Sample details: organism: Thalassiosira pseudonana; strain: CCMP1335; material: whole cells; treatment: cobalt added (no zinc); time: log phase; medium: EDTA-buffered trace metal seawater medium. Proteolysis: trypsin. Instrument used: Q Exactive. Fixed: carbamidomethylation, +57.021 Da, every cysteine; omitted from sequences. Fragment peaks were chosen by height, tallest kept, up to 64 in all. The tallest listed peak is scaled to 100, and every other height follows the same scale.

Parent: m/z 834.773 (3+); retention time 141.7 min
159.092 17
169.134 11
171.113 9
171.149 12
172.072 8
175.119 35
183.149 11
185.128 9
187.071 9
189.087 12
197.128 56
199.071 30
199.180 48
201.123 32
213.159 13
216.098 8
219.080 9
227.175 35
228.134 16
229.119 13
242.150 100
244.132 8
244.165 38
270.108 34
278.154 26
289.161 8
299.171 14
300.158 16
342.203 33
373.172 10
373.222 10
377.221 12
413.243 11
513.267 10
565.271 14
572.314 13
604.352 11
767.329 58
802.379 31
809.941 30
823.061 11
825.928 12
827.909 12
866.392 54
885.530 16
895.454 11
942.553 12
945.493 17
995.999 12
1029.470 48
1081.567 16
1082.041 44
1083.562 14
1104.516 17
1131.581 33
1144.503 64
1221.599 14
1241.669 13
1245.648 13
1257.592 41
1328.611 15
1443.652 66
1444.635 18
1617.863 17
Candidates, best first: {"AAVVGDTVGDPFKDTSGPALNIVMK": "probable"}
Mods: none | Elemental formula: C110H180N28O36S | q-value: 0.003 | Order not shown by the fragments: A1-V3, V4-D6, T7-V8, G9-D10, P11-K13, D14-S16, P18-L20, N21-I22, M24-K25
Peak labels: 242.150 b3+; 278.154 y2+; 1617.863 y15+; 885.530 y8+; 1245.648 y12+; 942.553 y9+; 377.221 y3+; 895.454 y17++; 604.352 y5+; 513.267 b6+